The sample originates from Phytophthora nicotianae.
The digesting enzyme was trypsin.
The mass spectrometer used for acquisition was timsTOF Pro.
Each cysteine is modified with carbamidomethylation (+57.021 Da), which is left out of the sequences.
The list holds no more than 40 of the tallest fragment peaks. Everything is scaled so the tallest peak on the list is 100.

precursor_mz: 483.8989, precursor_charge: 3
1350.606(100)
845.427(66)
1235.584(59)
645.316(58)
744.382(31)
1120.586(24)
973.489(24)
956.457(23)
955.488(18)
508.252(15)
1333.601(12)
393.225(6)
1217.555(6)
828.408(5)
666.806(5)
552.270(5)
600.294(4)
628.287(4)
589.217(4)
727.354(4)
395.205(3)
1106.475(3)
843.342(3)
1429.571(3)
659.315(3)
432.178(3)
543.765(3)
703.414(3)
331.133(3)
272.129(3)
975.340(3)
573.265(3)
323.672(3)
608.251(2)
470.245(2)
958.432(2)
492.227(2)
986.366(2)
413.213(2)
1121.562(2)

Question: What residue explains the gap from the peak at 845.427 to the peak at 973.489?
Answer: Difference 128.062, in line with glutamine (Q) (residue mass 128.059).

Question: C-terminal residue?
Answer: It is arginine (R).

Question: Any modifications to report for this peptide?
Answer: No, none.

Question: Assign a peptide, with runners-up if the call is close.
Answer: VDDFQTVHDFAR - very high

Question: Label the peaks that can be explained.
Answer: y3 393.23 | y4 508.25 | y9-NH3^2 552.27 | y5-NH3 628.29 | y5 645.32 | y11-H2O^2 666.81 | y6-NH3 727.35 | y6 744.38 | y7-NH3 828.41 | y7 845.43 | y8-NH3 956.46 | y8 973.49 | y10 1235.58 | y11 1350.61

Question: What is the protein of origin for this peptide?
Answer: Dynamin N-terminal domain-containing protein (L914_15377, W2KKJ3), residues 221 to 232; it is shared, with other genes numbering 1.

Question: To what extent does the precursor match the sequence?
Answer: The error is +4.4 ppm, given a calculated m/z of 483.8968.